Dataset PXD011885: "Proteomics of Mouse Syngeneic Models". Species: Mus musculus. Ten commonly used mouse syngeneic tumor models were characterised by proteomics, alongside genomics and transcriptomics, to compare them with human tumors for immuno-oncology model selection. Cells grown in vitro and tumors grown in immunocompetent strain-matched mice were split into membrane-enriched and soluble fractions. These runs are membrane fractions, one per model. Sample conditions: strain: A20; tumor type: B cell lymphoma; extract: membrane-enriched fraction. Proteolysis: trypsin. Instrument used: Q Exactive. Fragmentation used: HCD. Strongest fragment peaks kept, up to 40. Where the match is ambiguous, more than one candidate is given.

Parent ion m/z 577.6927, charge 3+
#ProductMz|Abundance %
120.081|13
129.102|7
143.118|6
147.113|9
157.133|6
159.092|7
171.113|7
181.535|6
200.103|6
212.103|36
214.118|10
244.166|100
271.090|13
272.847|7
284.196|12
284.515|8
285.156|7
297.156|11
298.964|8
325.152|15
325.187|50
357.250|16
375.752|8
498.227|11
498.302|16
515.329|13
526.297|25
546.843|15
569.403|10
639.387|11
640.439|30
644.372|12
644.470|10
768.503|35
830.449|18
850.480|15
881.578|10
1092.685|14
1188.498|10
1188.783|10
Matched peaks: 147.113 [y1 +K]; 244.166 [y2 +P]; 357.250 [y3 +L]; 569.403 [y5 +VL]; 640.439 [y6 +A]; 768.503 [y7 +Q]; 881.578 [y8 +I]; 1092.685 [y10 +PN]; 546.843 [y10^2]; 526.297 [b6]; 639.387 [b7 +L]; 850.480 [b9 +PN]; 129.102 [y1-H2O]; 157.133 [a2]; 498.302 [a6]; 143.118 [internal AV-CO]; 171.113 [internal AV]; 200.103 [internal AQ]; 212.103 [internal PN]; 214.118 [internal GGV]; 284.196 [internal AVL]; 325.187 [internal LPN]
Plausible peptides: {"IAQGGVLPNIQAVLLPK": "99%"}
Modified residues: none
Elemental formula: C80H139N21O21
Calculated monoisotopic mass: 1730.0454 Da
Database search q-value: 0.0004
Peptide ends: one end was not made by the enzyme
Order taken from the database: I1-V6, P8-N9, V13-L14